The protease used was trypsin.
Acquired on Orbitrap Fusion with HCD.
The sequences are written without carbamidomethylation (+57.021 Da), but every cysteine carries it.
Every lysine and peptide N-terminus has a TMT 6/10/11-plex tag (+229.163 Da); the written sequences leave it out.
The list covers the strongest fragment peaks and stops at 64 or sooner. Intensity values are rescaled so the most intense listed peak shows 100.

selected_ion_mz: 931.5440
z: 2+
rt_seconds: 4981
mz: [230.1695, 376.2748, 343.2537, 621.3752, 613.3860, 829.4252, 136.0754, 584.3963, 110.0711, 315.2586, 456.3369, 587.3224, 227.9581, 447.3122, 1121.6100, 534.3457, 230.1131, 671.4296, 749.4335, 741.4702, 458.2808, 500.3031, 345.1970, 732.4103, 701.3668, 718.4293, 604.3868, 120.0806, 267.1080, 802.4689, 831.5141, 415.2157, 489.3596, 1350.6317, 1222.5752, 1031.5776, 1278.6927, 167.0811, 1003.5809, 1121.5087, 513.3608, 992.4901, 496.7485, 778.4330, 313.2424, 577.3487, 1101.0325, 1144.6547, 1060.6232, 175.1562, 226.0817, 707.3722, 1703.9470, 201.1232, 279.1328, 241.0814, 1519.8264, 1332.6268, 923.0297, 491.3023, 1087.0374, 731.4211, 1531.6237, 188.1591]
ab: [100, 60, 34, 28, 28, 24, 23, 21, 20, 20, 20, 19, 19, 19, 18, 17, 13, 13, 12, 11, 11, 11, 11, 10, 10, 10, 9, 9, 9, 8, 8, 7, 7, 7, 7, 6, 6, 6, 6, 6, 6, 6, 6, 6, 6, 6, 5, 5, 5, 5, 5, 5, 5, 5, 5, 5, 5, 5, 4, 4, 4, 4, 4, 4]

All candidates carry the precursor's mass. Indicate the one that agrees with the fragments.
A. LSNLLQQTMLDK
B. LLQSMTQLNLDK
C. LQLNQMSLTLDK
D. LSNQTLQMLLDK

Select B (LLQSMTQLNLDK). b and y ion matches: 5 for A, 15 for B, 7 for C and 5 for D.

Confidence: 99%
Identified fragments: tag ion at 230.1695; a1 at 315.2586; b1 at 343.2537; y1 at 376.2748; b2 at 456.3369; y2 at 491.3023; b3 at 584.3963; y8-H2O++ at 587.3224; y3 at 604.3868; b4 at 671.4296; y4 at 718.4293; b5 at 802.4689; y5 at 831.5141; precursor-NH3++ at 923.0297; a7 at 1003.5809; b7 at 1031.5776; y7 at 1060.6232; b8 at 1144.6547; y9 at 1278.6927; y11 at 1519.8264